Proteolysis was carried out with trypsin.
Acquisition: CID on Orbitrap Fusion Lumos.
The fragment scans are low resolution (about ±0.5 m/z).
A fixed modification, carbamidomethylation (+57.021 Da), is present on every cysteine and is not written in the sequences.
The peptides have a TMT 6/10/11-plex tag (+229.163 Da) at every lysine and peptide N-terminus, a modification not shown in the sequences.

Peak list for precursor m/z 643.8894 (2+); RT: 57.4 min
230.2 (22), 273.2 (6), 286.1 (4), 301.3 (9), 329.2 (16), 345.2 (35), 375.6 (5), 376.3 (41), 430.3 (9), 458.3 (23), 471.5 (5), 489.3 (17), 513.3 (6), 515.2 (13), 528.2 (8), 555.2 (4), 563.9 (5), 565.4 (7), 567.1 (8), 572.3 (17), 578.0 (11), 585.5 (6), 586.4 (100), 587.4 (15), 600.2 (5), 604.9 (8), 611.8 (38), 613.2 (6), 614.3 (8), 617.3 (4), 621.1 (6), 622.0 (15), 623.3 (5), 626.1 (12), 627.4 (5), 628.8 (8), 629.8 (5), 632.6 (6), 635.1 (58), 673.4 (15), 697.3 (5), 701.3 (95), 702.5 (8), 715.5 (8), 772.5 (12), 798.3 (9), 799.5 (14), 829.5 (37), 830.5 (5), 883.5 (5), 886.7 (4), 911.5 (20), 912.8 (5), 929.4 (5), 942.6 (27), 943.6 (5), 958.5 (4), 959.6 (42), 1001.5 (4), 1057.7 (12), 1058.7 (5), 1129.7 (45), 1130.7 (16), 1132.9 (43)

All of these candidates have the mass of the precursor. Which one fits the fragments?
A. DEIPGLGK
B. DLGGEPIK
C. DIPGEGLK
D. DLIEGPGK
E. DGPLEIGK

Option B, DLGGEPIK.

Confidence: 99%
Peak labels: y1+ at 376.3, y2+ at 489.3, y3+ at 586.4, y4+ at 715.5, y5+ at 772.5, y6+ at 829.5, y7+ at 942.6, b1+ at 345.2, b2+ at 458.3, b3+ at 515.2, b4+ at 572.3, b5+ at 701.3, b6+ at 798.3, b7+ at 911.5, y4-H2O+ at 697.3, a2+ at 430.3, a5+ at 673.4, a7+ at 883.5, precursor-H2O++ at 635.1, y3+ M+1 at 587.4, b5+ M+1 at 702.5, y6+ M+1 at 830.5, y7+ M+1 at 943.6